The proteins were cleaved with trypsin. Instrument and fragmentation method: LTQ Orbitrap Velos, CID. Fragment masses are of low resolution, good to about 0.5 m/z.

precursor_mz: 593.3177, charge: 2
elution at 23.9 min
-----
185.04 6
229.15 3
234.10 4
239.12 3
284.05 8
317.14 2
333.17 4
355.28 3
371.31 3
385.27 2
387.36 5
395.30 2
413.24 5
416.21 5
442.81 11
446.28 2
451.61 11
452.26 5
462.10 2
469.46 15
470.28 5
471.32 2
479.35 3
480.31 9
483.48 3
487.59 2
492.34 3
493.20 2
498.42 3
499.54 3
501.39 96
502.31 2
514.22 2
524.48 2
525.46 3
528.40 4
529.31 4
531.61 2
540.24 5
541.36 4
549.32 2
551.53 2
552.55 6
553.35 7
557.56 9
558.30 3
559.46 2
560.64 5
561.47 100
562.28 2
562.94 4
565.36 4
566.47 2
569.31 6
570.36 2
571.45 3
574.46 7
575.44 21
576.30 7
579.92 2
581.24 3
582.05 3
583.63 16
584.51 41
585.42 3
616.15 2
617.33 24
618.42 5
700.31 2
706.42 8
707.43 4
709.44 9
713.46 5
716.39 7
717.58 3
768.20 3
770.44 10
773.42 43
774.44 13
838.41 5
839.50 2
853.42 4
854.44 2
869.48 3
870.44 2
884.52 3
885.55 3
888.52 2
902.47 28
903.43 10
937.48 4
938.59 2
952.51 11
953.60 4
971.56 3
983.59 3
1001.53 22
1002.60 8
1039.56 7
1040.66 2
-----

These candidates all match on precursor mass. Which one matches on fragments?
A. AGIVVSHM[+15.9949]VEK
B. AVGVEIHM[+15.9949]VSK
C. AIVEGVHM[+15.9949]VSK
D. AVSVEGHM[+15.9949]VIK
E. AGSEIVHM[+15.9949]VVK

The answer is AIVEGVHM[+15.9949]VSK, option C. Matched b and y ions per candidate: 4 for A, 11 for B, 21 for C, 3 for D and 5 for E.

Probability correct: 0.99
Fragment ions:
ion	m/z
y2	234.10
b3	284.05
y3	333.17
a4	385.27
b4-H2O	395.30
b4	413.24
y8-H2O 2+	442.81
y8 2+	451.61
b5-H2O	452.26
y4	480.31
y9 2+	501.39
b6	569.31
b6 13C	570.36
prec-H2O 2+	584.51
y5	617.33
y5 13C	618.42
b7	706.42
b7 13C	707.43
y6	716.39
y6 13C	717.58
y7	773.42
y7 13C	774.44
b8	853.42
b8 13C	854.44
y8-H2O	884.52
y8	902.47
y8 13C	903.43
b9	952.51
b9 13C	953.60
y9-H2O	983.59
y9	1001.53
y9 13C	1002.60
b10	1039.56
b10 13C	1040.66